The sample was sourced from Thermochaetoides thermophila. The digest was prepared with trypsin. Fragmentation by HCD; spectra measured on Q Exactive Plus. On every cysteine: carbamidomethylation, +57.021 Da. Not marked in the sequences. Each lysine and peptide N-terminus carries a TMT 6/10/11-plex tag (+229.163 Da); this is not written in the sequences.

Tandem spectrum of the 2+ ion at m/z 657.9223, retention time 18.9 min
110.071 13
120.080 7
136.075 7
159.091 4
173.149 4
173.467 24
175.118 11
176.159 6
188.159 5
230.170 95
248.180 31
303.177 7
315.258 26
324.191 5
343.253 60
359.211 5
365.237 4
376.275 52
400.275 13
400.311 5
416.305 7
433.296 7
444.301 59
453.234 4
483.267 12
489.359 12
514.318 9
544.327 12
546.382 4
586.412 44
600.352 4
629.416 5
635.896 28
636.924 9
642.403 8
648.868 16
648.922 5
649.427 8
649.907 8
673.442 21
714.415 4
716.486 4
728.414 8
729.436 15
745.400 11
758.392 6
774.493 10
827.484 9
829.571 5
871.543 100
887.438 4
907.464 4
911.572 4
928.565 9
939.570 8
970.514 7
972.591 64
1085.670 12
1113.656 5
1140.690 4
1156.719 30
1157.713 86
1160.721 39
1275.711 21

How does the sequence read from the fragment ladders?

In neutral form, the 2+ precursor at m/z 657.9223 has a mass of 1313.830 Da.

y series read C-terminus first; origin at water plus a proton (19.018):
y1 376.275: +357.257 = K(+229.16)
y2 489.359: +113.084 = L/I
y3 586.412: +97.053 = P
y4 673.442: +87.030 = S
y5 774.493: +101.051 = T
y6 871.543: +97.050 = P
y7 972.591: +101.048 = T
Gap between the last y ion and the whole peptide (MH+): 342.25 = L/I with the terminal +229.16

b series, read from the N-terminus, beginning at a proton (1.007):
b1 343.253: +342.246 = L/I with the terminal +229.16
b2 444.301: +101.048 = T
b4 642.403: +198.102 = a gap that could be P + T
b5 729.436: +87.033 = S
b7 939.570: +210.134 = a gap that could be L/I + P
From the last b ion up to MH+ less water: 357.26 = K(+229.16)

Result: ITPTSPLK, 1313.832 Da (calculated). Telling L from I takes more than these masses.

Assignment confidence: 99%
Peak assignments: 230.170 is whole tag, 315.258 is a1, 343.253 is b1, 376.275 is y1, 416.305 is a2, 444.301 is b2, 489.359 is y2, 586.412 is y3, 642.403 is b4, 648.922 is parent-H2O 2+, 649.427 is parent-H2O 2+ 13C, 673.442 is y4, 729.436 is b5, 774.493 is y5, 871.543 is y6, 911.572 is a7, 939.570 is b7, 972.591 is y7